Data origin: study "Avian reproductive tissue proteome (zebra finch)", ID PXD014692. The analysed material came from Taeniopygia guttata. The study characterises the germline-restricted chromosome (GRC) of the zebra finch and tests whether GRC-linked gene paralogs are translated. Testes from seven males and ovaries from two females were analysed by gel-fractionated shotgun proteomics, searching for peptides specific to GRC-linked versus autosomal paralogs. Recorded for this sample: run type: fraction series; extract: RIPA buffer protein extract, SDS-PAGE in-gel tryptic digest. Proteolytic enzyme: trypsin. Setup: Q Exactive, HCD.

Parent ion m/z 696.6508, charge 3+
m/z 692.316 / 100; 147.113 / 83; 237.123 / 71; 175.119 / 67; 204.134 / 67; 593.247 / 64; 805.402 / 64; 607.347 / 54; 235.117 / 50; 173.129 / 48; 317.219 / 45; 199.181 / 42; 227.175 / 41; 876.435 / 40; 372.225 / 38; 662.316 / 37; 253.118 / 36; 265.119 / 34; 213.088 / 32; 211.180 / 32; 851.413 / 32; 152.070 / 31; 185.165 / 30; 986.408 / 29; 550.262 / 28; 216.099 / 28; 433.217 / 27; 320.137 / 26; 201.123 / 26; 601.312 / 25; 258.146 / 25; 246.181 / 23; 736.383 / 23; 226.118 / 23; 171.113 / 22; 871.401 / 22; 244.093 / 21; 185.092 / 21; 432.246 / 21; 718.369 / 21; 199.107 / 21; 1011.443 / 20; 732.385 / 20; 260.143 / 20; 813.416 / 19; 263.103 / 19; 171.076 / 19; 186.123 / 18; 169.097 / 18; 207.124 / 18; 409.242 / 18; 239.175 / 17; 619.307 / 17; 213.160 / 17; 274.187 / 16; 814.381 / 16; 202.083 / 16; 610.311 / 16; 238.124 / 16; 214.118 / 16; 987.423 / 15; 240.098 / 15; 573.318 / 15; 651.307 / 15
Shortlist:
1. [Gln->pyro-Glu]-QAHLC[Carbamidomethyl]VLASNC[Carbamidomethyl]DEPTYVK (confidence 90%)
PTMs: cyclisation to pyroglutamate on the N-terminus, carbamidomethylation on C5 and carbamidomethylation on C11
Share of listed intensity explained: 30%
Protein match: 40S ribosomal protein S12 (RPS12, A0A674H4V8)
Precursor neutral mass: 2086.931 Da
Stretches of unproven order: Q1-H3, S9-N10, P14-T15
Fragment matches:
y1: 147.113
y2: 246.181
b3: 320.137
y3: 409.242
b4: 433.217
b5: 593.247
y5: 607.347
b6: 692.316
y6-H2O: 718.369
y6: 736.383
b7: 805.402
y7: 851.413
b8: 876.435
y8: 1011.443